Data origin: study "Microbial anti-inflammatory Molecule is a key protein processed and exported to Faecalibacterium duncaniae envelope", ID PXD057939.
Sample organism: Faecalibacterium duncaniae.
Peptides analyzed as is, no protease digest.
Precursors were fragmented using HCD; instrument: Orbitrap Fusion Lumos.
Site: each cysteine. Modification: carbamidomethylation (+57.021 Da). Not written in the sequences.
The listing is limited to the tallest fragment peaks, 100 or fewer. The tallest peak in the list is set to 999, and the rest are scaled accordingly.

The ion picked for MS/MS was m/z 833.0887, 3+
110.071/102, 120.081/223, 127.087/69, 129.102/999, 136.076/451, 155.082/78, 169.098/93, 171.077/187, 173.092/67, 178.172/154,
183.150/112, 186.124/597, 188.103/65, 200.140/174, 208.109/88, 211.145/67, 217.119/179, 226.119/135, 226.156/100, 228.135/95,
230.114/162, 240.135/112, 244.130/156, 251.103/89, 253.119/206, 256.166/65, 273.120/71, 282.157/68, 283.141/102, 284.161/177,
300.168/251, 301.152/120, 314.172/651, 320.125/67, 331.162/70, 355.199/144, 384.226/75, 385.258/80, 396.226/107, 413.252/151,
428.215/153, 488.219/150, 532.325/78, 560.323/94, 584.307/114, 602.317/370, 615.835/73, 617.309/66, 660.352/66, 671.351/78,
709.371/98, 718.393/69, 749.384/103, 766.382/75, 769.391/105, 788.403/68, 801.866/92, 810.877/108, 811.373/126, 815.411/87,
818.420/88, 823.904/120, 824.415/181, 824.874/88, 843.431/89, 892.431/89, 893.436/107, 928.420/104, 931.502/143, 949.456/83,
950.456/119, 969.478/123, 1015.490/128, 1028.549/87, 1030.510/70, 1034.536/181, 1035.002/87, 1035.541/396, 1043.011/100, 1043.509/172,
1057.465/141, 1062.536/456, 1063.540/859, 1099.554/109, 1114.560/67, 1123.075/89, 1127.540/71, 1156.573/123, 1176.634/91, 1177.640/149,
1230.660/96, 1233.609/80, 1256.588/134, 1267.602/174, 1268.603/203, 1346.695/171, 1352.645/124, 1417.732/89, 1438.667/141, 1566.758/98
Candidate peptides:
1) GKNLFGTNVKGNPIEKNNFGDYA: 0.99
Modifications: none
Formula: C111H169N31O35
Precursor error: +1.8 ppm
Explained intensity: 33%
Protein match: Microbial anti-inflammatory molecule (FAEPRAA2165_01342, C7H4X2)
Precursor neutral mass: 2496.244 Da
Order not shown by the fragments: G1-K2, G6-T7, N8-V9, G11-N12, P13-I14, K16-D21, Y22-A23
Peak identities:
  120.08 F immonium
  136.08 Y immonium
  169.10 b2-NH3
  186.12 b2
  253.12 y2
  273.12 GTN internal
  282.16 b3-H2O
  283.14 b3-NH3
  300.17 b3
  320.13 FGD internal
  385.26 a4
  396.23 b4-NH3
  413.25 b4
  532.33 a5
  560.32 b5
  615.84 b12^2
  718.39 b7
  815.41 b8-NH3
  824.42 y15-H2O^2
  928.42 y8
  931.50 b9
  969.48 y18^2
  1028.55 b19-NH3^2
  1043.01 y19^2
  1043.51 y19^2+i
  1057.47 y9
  1099.55 y20^2
  1114.56 b21-NH3^2
  1123.08 b21^2
  1156.57 y21^2
  1230.66 b12
  1267.60 y11
  1268.60 y11+i
  1438.67 y13
  1566.76 y14